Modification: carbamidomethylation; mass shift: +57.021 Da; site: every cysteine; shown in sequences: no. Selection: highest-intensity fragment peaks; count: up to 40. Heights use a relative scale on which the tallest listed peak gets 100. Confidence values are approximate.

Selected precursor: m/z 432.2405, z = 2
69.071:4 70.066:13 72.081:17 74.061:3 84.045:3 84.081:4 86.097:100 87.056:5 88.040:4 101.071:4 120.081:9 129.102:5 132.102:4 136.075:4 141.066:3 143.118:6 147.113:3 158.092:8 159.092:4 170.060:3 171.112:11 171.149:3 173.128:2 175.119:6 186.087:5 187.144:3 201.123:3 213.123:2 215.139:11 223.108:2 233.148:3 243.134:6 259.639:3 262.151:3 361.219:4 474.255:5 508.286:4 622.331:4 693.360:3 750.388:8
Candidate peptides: {"IGANFVSR": "confident, 99%"}
Modifications: none
Elemental formula: C38H62N12O11
Theoretical neutral mass: 862.4661 Da
Error: +0.4 ppm
Explained intensity: 65%
Cleavages seen: 7 of 7
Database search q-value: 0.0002
Protein match: Aspartate aminotransferase, mitochondrial (got2a, Q7SYK7)
Position in protein: 138-145
Organism: Danio rerio
Order not shown by the fragments: none
Fragment assignments:
72.081  Imm-V
86.097  Imm-L/I
87.056  Imm-N
120.081  Imm-F
143.118  a2
158.092  y1-NH3
171.112  b2
175.119  y1
186.087  internal AN
262.151  y2
361.219  y3
508.286  y4
622.331  y5
693.360  y6
750.388  y7

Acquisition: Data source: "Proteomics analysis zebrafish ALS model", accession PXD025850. Sample species: Danio rerio. The sample: material: whole larvae; time: 6 days post fertilization. The proteins were cleaved with trypsin. The data come from Q Exactive.